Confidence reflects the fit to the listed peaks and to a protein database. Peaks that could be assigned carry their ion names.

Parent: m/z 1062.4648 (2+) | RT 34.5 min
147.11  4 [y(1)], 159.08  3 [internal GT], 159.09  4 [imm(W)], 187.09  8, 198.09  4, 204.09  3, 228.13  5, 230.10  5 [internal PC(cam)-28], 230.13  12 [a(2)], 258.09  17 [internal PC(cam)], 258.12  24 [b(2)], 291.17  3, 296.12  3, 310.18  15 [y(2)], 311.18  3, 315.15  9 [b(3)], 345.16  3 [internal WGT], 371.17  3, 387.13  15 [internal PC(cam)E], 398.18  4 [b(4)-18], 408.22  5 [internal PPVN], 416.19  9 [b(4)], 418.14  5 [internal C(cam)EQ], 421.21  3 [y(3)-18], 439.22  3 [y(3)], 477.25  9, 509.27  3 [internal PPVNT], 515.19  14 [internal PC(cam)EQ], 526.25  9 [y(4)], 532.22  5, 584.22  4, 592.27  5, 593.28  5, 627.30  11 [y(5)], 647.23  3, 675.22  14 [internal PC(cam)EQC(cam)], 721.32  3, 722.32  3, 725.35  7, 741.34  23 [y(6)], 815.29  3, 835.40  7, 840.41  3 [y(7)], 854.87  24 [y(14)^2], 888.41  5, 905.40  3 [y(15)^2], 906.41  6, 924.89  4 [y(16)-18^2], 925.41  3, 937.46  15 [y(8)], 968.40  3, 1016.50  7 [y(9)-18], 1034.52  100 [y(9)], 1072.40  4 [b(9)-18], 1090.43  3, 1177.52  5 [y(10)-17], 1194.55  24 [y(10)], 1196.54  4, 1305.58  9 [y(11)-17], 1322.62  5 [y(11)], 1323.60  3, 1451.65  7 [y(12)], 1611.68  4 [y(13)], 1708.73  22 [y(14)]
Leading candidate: AWGTPC(cam)EQC(cam)PPVNTSEYK
ID confidence: confident
Modified residues: carbamidomethylation on C6 and carbamidomethylation on C9
Formula: C91H134N24O31S2
Theoretical neutral mass: 2122.9088 Da
Residues the ladder does not order: A1-W2

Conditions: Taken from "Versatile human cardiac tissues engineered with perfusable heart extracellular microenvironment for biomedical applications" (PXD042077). The sample is from Sus scrofa domesticus. The proteins underwent trypsin digestion. Spectra were acquired by HCD fragmentation; the instrument was Q Exactive HF.